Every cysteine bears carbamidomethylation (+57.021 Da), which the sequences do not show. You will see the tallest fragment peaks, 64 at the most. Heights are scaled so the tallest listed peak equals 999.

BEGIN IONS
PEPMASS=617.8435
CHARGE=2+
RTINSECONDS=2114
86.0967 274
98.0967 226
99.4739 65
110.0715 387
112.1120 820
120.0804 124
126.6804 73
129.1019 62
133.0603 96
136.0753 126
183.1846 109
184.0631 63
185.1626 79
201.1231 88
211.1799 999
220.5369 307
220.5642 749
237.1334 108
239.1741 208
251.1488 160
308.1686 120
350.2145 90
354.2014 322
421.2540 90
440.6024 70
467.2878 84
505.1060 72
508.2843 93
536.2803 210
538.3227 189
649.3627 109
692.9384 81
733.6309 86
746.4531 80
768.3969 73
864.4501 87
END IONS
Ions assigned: {"y1": 133.0603, "y7": 768.3969, "b2": 239.1741, "b3": 354.2014, "b4": 467.2878, "b5": 538.3227, "y8-NH3": 864.4501, "a1": 98.0967, "a2": 211.1799, "internal VH": 237.1334, "internal HI": 251.1488, "internal AVH": 308.1686, "internal LAVH": 421.2540, "Imm-L/I": 86.0967, "Imm-H": 110.0715}
Best match: [Delta:H(2)C(2)]-VLDLAVHITNN (fairly high)
Share of listed intensity explained: 49%
Bond coverage: 5 of 10
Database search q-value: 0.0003

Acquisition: Organism: Plasmodium falciparum 3D7. Sample conditions: material: asexual blood-stage parasites (saponin-isolated); genotype: PfCullin-2-cDDHA knock-in (HA-tagged); treatment: bait PfCullin-2-HA; extract: anti-HA immunoprecipitate. Digestion was done with trypsin. Acquisition: HCD on Q Exactive HF.